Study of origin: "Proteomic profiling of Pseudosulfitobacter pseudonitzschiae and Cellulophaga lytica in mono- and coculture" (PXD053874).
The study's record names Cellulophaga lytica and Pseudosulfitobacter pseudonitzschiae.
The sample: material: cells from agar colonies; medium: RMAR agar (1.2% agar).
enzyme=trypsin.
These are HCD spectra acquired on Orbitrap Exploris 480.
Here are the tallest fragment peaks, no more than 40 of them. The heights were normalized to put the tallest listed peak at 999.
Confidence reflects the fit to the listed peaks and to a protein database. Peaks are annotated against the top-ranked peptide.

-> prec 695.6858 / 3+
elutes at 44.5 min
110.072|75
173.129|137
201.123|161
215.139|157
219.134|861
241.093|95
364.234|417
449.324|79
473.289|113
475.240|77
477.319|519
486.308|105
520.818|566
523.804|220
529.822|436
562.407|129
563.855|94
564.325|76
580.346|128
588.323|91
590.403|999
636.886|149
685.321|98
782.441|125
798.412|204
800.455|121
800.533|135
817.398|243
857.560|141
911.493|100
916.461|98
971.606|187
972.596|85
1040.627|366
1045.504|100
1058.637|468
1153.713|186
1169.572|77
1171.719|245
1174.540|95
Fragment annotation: 817.398 = y6 | 798.412 = b7 | 1045.504 = y8 | 911.493 = b8 | 916.461 = y7 | 685.321 = b6 | 1174.540 = y9 | 588.323 = y4 | 1169.572 = b10 | 475.240 = y3
Peptide call: SREPQSILEEVNDLWNR
Estimated probability: 90%
PTMs: none
Calculated monoisotopic mass: 2084.0287 Da
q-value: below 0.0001
Protein match: tRNA-2-methylthio-N(6)-dimethylallyladenosine synthase (miaB, F0RCB9)
Protein positions: 198-214
Observed mass: 2084.036 Da
Likely co-fragmented peptide: LLHLLPIGNSLTV (2+), giving 219.134 = y2 | 364.234 = b3 | 477.319 = b4 | 590.403 = b5 | 800.533 = b7 | 857.560 = b8 | 971.606 = b9 | 1058.637 = b10 | 1171.719 = b11